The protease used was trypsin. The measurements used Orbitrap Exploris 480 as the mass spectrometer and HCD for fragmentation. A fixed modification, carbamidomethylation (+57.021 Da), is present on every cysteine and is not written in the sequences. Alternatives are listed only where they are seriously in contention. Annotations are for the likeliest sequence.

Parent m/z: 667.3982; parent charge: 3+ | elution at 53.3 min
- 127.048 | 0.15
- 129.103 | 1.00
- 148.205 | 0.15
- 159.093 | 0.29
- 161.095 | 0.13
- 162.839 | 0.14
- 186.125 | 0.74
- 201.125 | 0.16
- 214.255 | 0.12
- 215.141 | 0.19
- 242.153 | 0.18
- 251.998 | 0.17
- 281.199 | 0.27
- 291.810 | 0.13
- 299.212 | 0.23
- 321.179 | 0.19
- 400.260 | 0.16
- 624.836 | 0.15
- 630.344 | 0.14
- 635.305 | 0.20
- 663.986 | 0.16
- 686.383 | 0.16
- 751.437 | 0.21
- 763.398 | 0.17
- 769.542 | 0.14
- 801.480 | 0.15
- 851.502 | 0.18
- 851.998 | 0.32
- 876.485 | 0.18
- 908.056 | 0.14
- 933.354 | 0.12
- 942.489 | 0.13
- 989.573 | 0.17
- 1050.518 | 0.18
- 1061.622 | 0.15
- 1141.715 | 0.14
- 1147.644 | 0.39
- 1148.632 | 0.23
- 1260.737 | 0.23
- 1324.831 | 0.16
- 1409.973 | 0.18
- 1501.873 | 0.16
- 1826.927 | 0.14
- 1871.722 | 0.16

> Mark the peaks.
321.179 -> y3; 161.095 -> y3^2; 635.305 -> y6; 763.398 -> y7; 876.485 -> y8; 989.573 -> y9; 1147.644 -> y11; 1260.737 -> y12; 1501.873 -> y14; 751.437 -> y14^2; 851.502 -> y16^2; 908.056 -> y17^2; 186.125 -> b2; 299.212 -> b3; 400.260 -> b4; 129.103 -> y1-H2O; 686.383 -> y13-NH3^2; 281.199 -> b3-H2O; 851.998 -> y16^2 isotope

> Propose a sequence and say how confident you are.
#1 GKITVLQLSALLKQADSSK (firm)